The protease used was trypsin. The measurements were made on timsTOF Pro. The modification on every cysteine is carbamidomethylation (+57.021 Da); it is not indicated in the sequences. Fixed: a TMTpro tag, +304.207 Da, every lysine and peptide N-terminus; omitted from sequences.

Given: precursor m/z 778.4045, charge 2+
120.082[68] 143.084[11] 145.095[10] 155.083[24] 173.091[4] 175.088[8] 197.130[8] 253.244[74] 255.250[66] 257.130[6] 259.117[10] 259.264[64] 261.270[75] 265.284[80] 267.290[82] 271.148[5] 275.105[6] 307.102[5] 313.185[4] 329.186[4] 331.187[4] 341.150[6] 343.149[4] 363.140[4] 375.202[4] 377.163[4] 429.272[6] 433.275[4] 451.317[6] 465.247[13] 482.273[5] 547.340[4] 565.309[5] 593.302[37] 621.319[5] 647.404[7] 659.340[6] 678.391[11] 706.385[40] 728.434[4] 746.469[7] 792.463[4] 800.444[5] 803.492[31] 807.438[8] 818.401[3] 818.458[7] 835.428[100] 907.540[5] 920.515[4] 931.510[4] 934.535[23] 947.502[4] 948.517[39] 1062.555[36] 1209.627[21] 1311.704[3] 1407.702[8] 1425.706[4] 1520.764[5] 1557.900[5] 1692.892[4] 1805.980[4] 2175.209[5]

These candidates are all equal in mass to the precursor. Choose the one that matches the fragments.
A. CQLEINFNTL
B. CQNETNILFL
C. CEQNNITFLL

A, sequence CQLEINFNTL. The matched b and y ions number 7 for A, 2 for B and 1 for C.

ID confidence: 99%
Assigned peaks: 120.08: imm(F); 329.19: y(3)-H2O; 375.20: internal INF; 465.25: b(1); 565.31: a(2); 593.30: b(2); 678.39: a(3); 706.39: b(3); 807.44: a(4); 818.40: b(4)-NH3; 835.43: b(4); 920.52: a(5); 948.52: b(5); 1062.56: b(6); 1209.63: b(7); 1407.70: b(9)-NH3